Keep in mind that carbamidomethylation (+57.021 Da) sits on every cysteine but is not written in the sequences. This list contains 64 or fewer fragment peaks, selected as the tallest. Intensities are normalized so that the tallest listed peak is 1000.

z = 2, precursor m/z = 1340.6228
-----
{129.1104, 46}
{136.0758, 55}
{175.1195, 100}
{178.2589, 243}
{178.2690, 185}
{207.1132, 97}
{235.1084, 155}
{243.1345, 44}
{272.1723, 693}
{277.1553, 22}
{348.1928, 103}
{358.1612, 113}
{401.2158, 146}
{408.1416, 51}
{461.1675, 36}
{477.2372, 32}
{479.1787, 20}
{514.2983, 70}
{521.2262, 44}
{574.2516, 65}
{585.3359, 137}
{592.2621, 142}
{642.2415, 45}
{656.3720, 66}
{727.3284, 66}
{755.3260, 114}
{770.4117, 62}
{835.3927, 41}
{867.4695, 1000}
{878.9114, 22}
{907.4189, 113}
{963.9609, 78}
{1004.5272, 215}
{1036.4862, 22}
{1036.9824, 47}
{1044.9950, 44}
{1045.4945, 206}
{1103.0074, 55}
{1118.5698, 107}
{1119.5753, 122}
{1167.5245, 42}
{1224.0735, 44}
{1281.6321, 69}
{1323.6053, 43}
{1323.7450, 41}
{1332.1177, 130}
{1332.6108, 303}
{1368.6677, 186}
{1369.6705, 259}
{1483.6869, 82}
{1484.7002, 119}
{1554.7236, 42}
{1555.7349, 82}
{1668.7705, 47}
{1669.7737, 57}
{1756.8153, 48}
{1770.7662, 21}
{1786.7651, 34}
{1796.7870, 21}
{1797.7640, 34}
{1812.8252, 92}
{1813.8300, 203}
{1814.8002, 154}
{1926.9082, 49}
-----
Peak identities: 175.1195 y1+ +R, 272.1723 y2+ +P, 401.2158 y3+ +E, 514.2983 y4+ +I, 585.3359 y5+ +A, 656.3720 y6+ +A, 770.4117 y7+ +N, 867.4695 y8+ +P, 1004.5272 y9+ +H, 1118.5698 y10+ +N, 1281.6321 y11+ +Y, 1368.6677 y12+ +S, 1483.6869 y13+ +D, 1554.7236 y14+ +A, 1668.7705 y15+ +N, 1812.8252 y17+ +GS, 1044.9950 y19++ +YL, 235.1084 b2+ +AY, 348.1928 b3+ +I, 477.2372 b4+ +E, 592.2621 b5+ +D, 755.3260 b6+ +Y, 1036.4862 y19-NH3++, 574.2516 b5-H2O+, 907.4189 b8-H2O+, 207.1132 a2+, 727.3284 a6+, 1332.1177 prec-NH3++, 243.1345 int. IE, 277.1553 int. YI, 358.1612 int. IED, 408.1416 int. EDY, 521.2262 int. YIED, 136.0758 imm Y, 1036.9824 y19-NH3++ 13C, 1119.5753 y10+ 13C, 1332.6108 prec-NH3++ 13C, 1369.6705 y12+ 13C, 1484.7002 y13+ 13C, 1669.7737 y15+ 13C
Top candidate: AYIEDYLGSNADSYNHPNAAIEPR
Probability: 99%
Modifications: none
Molecular formula: C117H170N32O41
Monoisotopic mass: 2679.2201 Da
Backbone bonds with an ion: 21 of 23
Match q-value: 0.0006
Protein's organism: Rhizobium etli
Order taken from the database: A1-Y2, G8-S9

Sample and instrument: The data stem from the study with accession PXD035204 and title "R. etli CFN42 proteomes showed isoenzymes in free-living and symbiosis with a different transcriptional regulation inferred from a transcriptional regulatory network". The sample originates from Rhizobium etli CFN 42. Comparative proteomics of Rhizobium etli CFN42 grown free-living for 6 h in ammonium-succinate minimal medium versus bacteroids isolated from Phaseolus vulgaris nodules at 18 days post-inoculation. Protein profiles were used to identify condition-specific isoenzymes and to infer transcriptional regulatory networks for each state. Sample conditions: strain: CFN42; material: free-living cells; setting: free-living culture; time: 6 h growth; medium: minimal medium with ammonium chloride and succinate. The sample was digested using trypsin. Mass spectrometer: LTQ. Fragmentation method: HCD.